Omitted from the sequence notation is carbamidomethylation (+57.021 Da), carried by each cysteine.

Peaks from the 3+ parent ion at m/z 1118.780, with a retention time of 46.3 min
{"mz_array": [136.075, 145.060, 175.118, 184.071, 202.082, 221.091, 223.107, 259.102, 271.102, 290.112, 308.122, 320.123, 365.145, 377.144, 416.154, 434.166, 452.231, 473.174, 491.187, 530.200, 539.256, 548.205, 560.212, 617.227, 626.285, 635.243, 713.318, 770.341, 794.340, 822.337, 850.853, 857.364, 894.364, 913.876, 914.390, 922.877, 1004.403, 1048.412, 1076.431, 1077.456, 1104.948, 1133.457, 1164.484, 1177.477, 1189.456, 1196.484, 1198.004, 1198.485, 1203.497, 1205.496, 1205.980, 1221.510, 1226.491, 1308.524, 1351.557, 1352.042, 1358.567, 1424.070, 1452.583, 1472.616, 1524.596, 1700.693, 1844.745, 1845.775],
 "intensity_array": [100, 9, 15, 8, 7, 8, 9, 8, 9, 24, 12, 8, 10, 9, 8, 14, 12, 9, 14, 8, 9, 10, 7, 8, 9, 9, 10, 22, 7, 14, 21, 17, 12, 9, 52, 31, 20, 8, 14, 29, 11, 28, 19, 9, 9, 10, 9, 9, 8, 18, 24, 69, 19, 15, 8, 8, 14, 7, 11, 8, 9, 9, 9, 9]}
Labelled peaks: 136.08 imm(Y); 1221.51 y13; 914.39 y10; 922.88 y22²⁺; 1077.46 y11; 1133.46 y27²⁺; 290.11 SYG-H2O internal; 770.34 y8; 850.85 y20²⁺; 1004.40 y23²⁺; 1164.48 y12; 1205.50 y29²⁺; 857.36 y9; 175.12 y1; 1076.43 y25²⁺; 822.34 y19²⁺; 1358.57 y14; 894.36 y21²⁺; 308.12 SYG internal; 1104.95 y26²⁺; 365.15 YGSG internal; 713.32 y7; 1196.48 y29-H2O²⁺; 626.29 y6; 145.06 GS internal; 539.26 y5; 1700.69 y20; 913.88 y22-H2O²⁺; 1844.75 y22; 221.09 YG internal; 1203.50 y13-H2O; 1472.62 y16; 259.10 GSGG internal; 184.07 GSG-H2O internal; 202.08 GSG internal
Peptide: [+42.0106]-GSYGSGGSSYGSGGGSYGSGGGGGGHGSYGSGSSSGGYR
P(correct): 99%
Next best: none
PTMs: acetylation on the N-terminus
Formula: C135H188N44O58
Theoretical neutral mass: 3353.3114 Da
Backbone bonds with an ion: 21 of 38
Taxon: Homo sapiens

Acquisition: Material from Homo sapiens was analysed. Sample conditions: material: breast tumour tissue (FFPE) spiked with super-SILAC mix. The peptides result from digestion with trypsin. Peptide fragmentation: HCD.